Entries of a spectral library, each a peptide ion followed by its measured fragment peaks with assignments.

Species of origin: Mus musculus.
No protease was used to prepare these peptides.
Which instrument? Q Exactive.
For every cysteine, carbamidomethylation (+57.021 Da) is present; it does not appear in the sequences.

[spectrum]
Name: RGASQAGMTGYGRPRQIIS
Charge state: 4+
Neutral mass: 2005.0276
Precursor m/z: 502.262
#mz	RA	Ion
101.068	843
102.055	889
104.053	2000	M immonium
106.050	501	y1
110.071	1204
113.071	656
120.081	1107
129.065	671	internal GA
129.102	3770
130.050	525
136.075	1310	Y immonium
141.102	926
143.117	510
159.112	786
169.096	1431
171.112	516
171.149	923
173.128	584
175.119	571
199.180	497
201.122	906	y2-H2O
215.138	709
229.154	1085
240.133	1248
258.144	767
285.167	598	b3
299.061	1438
354.187	888	b4-H2O
371.218	1259
372.196	1292	b4
373.207	775
389.223	1805
415.036	519
472.261	649	a5
482.245	917	b5-H2O
500.255	4207	b5
543.289	593
553.252	511
571.288	1206	b6
587.333	724
611.290	980	b7-NH3
628.313	3477	b7
713.433	610	y6
759.353	537	b8
805.405	1086
817.441	1073
890.432	891
1041.601	1102
1089.618	977	y9
1114.651	522
1146.634	5015	y10
1229.668	1016	y11-H2O
1247.680	10000	y11
1360.717	663	y12-H2O
1373.731	517
1378.718	3848	y12
1409.890	984
1417.727	3040	y13-H2O
1435.741	9697	y13
1488.764	978	y14-H2O
1506.779	4453	y14
1674.821	505	b16
1936.172	4390
2104.249	558
Posterior probability: 99%

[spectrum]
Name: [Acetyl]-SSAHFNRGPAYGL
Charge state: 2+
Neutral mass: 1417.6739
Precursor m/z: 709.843
#mz	RA	Ion
110.071	5127	H immonium
129.102	1439
132.102	322	y1
136.075	2625	Y immonium
141.102	309	internal PA-CO
143.117	342
169.096	677	internal PA
181.060	459
187.143	820
189.123	504	y2
199.070	1320	b2-H2O
209.104	329	internal AH
215.138	652
217.081	429	b2
221.091	429	internal YG
240.133	814
242.112	401
270.107	742	b3-H2O
337.251	907
352.186	676	y3
397.181	1014	a4
425.176	2522	b4
451.227	482
462.265	1522
572.246	639	b5
700.841	712	precursor-H2O(2+)
731.365	354
733.397	487	y7
780.384	941
842.384	634	b7
847.438	2751	y8
863.420	321
881.419	322
882.380	445	b8-NH3
899.411	2191	b8
915.442	596
943.437	820
977.487	329	y9-NH3
994.506	6191	y9
996.462	1621	b9
1000.465	530
1002.528	1871
1018.488	430
1039.497	2649	a10
1049.478	855	b10-H2O
1050.460	348	b10-NH3
1067.495	7715	b10
1114.536	374	y10-NH3
1131.567	6343	y10
1139.529	342
1202.587	2725	y11
1230.541	2839
1261.664	591
1287.576	2347	b12
1289.603	706
1305.579	786
1382.654	399
1396.667	940
1401.657	1025
1418.670	10000	precursor
1610.799	4243
1636.718	509
1649.008	517
1888.122	428
Posterior probability: 99%

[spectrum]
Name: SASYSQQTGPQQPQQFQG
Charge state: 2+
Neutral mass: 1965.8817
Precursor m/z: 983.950
#mz	RA	Ion
101.070	1182	Q immonium
120.080	1693	F immonium
126.055	889
129.102	905
136.075	1654	Y immonium
138.055	1998
168.065	937
187.107	2886
204.085	1207
226.117	3091
240.097	804
243.145	769
244.128	654
251.101	696
256.128	1140	internal TGP
259.106	1075
274.139	679
276.133	1864
334.137	727	y3-NH3
337.149	986
344.155	840	internal SQQ
351.166	1178	y3
354.176	5654	internal PQQ
371.168	1803
373.133	1580
387.165	962
391.159	667	b4-H2O
411.196	1071	internal GPQQ
442.229	1854
461.213	1430	y4-H2O
478.190	721	b5-H2O
479.224	832	y4
496.204	644	b5
501.241	1584	internal PQQF
512.244	780
513.239	1334
606.252	780	b6-H2O
612.280	1756
624.257	691	b6
629.302	2722	internal PQQFQ
640.313	1392
641.334	1636
687.311	1501	y6-NH3
704.332	10000	y6
752.309	687	b7
781.429	1777
814.373	1196
828.399	690
835.350	755	b8-H2O
853.361	1044	b8
874.347	699
891.370	662
910.382	646	b9
911.402	773
937.433	653
965.441	868
1057.491	1044	y9
1114.500	1831	y10
1135.490	766	b11
1140.495	884
1215.554	752	y11
1246.520	930	b12-NH3
1263.545	1184	b12
1449.736	2255
Posterior probability: 99%